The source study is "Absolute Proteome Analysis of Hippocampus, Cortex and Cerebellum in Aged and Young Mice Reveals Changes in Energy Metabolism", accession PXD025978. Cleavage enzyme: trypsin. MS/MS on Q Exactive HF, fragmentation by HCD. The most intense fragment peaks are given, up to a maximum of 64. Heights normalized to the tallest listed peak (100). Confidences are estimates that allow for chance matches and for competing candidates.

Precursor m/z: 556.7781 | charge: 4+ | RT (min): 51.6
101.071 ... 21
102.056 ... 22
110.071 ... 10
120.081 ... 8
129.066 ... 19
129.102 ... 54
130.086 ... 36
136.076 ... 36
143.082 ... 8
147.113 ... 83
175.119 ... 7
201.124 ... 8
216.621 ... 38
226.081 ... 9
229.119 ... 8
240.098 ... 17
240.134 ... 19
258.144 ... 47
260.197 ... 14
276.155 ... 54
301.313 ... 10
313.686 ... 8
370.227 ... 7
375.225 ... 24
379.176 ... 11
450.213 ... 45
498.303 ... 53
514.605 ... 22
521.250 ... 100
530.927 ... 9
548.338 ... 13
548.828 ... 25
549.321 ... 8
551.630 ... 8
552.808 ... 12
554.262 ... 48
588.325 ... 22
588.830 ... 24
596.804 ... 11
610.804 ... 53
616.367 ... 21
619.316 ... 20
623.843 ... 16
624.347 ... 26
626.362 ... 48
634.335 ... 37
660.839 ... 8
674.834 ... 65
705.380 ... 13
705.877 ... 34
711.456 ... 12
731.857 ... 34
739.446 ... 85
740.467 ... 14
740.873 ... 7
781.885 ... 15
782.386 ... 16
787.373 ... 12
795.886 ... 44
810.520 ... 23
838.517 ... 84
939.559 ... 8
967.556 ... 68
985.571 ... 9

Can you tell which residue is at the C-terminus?
R (arginine).

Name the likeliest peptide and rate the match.
QDRASRTYELQNQLAACTR
Match probability: 0.99

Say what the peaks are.
521.250: y5, 674.834: b11++, 610.804: b10++, 554.262: b9++, 450.213: y4, 795.886: b13++, 634.335: y6, 136.076: immonium Y, 731.857: b12++, 102.056: immonium E, 101.071: a1, 787.373: b13-NH3++, 379.176: y3, 226.081: b2-H2O, 530.927: b13+++, 175.119: y1
Further peaks fit a co-eluting peptide: RLLDQIVEK/2 at m/z 557.33, with 147.113: y1, 276.155: y2, 375.225: y3, 498.303: b4, 616.367: y5, 626.362: b5, 739.446: b6, 838.517: b7, 967.556: b8